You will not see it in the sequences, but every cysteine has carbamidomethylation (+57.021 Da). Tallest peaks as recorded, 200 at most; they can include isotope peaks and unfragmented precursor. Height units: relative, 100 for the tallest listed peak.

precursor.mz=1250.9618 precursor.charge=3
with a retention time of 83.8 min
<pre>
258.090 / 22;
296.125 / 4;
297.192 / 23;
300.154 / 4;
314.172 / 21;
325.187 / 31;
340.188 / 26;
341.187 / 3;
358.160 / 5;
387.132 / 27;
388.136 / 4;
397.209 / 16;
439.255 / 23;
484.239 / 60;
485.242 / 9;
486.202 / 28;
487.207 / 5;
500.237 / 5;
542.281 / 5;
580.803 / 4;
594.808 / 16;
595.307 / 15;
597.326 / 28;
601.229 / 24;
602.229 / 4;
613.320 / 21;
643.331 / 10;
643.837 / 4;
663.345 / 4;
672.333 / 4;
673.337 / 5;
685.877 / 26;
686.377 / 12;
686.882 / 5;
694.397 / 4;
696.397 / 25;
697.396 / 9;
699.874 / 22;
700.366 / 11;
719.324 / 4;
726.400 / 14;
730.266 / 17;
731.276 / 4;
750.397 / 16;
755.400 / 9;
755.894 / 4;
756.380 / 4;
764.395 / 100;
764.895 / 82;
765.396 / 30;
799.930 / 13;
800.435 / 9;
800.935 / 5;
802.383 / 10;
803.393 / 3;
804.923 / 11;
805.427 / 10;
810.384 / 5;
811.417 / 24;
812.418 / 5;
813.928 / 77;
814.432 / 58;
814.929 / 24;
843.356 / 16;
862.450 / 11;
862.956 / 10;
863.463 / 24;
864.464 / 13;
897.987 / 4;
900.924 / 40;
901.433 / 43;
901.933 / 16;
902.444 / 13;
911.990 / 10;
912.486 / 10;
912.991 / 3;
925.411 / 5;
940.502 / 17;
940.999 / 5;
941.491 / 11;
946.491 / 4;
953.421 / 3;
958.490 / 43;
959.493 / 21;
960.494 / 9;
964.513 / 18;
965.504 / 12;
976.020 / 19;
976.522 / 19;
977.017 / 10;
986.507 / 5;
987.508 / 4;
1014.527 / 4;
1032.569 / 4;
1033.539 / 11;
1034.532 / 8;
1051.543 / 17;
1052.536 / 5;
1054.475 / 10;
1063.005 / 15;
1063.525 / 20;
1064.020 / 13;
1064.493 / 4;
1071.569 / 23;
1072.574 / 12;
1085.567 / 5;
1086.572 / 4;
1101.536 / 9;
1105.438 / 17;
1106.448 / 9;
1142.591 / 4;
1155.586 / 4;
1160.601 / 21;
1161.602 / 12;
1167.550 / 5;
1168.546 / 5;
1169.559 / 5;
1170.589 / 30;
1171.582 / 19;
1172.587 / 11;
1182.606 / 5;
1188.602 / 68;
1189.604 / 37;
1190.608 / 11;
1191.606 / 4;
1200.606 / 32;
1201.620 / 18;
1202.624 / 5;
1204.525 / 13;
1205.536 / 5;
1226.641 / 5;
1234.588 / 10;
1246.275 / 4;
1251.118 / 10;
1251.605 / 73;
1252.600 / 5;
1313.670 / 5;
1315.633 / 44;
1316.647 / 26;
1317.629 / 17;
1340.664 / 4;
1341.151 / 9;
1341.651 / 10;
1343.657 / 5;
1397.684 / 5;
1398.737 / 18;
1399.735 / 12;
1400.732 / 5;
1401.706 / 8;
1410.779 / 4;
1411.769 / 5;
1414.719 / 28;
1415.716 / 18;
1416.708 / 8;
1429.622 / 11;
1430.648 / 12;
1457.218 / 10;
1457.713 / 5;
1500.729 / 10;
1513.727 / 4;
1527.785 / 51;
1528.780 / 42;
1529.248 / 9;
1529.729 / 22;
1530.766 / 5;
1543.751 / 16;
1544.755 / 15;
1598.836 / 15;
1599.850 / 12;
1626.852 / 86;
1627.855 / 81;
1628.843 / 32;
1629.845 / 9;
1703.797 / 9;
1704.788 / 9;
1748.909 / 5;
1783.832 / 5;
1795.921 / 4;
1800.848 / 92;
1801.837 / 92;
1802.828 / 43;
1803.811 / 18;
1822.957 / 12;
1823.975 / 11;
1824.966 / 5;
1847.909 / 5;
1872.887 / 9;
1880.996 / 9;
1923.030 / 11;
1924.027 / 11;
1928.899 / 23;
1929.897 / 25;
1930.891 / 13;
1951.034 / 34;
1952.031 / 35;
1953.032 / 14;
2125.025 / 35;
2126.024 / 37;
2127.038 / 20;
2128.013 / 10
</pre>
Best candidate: ALELDALHTSHPIEVPVGAPCEVDEIFDVISYSK
Certainty: 0.99
Next best: none in contention
Modified residues: only the fixed ones
Molecular formula: C168H260N40O55S
Theoretical neutral mass: 3749.8498 Da
Error: +3.7 ppm
Intensity explained: 76%
Protein match: Aminopeptidase (DPMN_188354, A0A9D4DQQ9)
Protein's organism: Dreissena polymorpha
Matched peaks: 258.090 (int. PC); 300.154 (int. LDA); 314.172 (b3); 325.187 (int. PVGA); 340.188 (y6-NH3^2); 358.160 (int. ELD); 387.132 (int. PCE); 388.136 (int. PCE iso1); 397.209 (y3); 439.255 (int. PIEV); 484.239 (y4); 485.242 (y4 iso1); 486.202 (int. PCEV); 487.207 (int. PCEV iso1); 542.281 (b5); 594.808 (b11^2); 595.307 (b11^2 iso1); 597.326 (y5); 601.229 (int. PCEVD); 602.229 (int. PCEVD iso1); 613.320 (b6); 643.331 (b12^2); 643.837 (b12^2 iso1); 696.397 (y6); 697.396 (y6 iso1); 699.874 (b13^2); 726.400 (b7); 764.395 (b14^2); 764.895 (b14^2 iso1); 765.396 (b14^2 iso2); 804.923 (b15-H2O^2); 805.427 (b15-H2O^2 iso1); 811.417 (y7); 812.418 (y7 iso1); 813.928 (b15^2); 814.432 (b15^2 iso1); 814.929 (b15^2 iso2); 862.450 (b16^2); 862.956 (b16^2 iso1); 863.463 (b8); 864.464 (b8 iso1); 900.924 (y15^2); 901.433 (y15^2 iso1); 901.933 (y15^2 iso2); 911.990 (b17^2); 912.486 (b17^2 iso1); 912.991 (b17^2 iso2); 940.502 (b18^2); 940.999 (b18^2 iso1); 946.491 (b9-H2O); 958.490 (y8); 959.493 (y8 iso1); 960.494 (y8 iso2); 964.513 (b9); 976.020 (b19^2); 976.522 (b19^2 iso1); 977.017 (b19^2 iso2); 1033.539 (b10-H2O); 1051.543 (b10); 1063.005 (y19^2); 1071.569 (y9); 1072.574 (y9 iso1); 1160.601 (a11); 1161.602 (a11 iso1); 1168.546 (y21-NH3^2); 1170.589 (b11-H2O); 1171.582 (b11-H2O iso1); 1172.587 (b11-H2O iso2); 1182.606 (y10-H2O); 1188.602 (b11); 1189.604 (b11 iso1); 1190.608 (b11 iso2); 1191.606 (b11 iso3); 1200.606 (y10); 1201.620 (y10 iso1); 1202.624 (y10 iso2); 1315.633 (y11); 1316.647 (y11 iso1); 1340.664 (b25^2); 1397.684 (y12-NH3); 1398.737 (b13); 1399.735 (b13 iso1); 1400.732 (b13 iso2); 1414.719 (y12); 1415.716 (y12 iso1); 1416.708 (y12 iso2); 1527.785 (b14); 1528.780 (b14 iso1); 1543.751 (y13); 1544.755 (y13 iso1); 1626.852 (b15); 1627.855 (b15 iso1); 1703.797 (y14); 1704.788 (y14 iso1); 1783.832 (y15-NH3); 1800.848 (y15); 1801.837 (y15 iso1); 1802.828 (y15 iso2); 1822.957 (b17); 1823.975 (b17 iso1); 1824.966 (b17 iso2); 1923.030 (a19); 1924.027 (a19 iso1); 1928.899 (y17); 1929.897 (y17 iso1); 1930.891 (y17 iso2); 1951.034 (b19); 1952.031 (b19 iso1); 1953.032 (b19 iso2); 2125.025 (y19); 2126.024 (y19 iso1); 2127.038 (y19 iso2)

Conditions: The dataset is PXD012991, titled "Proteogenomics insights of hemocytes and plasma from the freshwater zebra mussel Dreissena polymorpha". Derived from Dreissena polymorpha. Protease used: trypsin. Instrument = Q Exactive.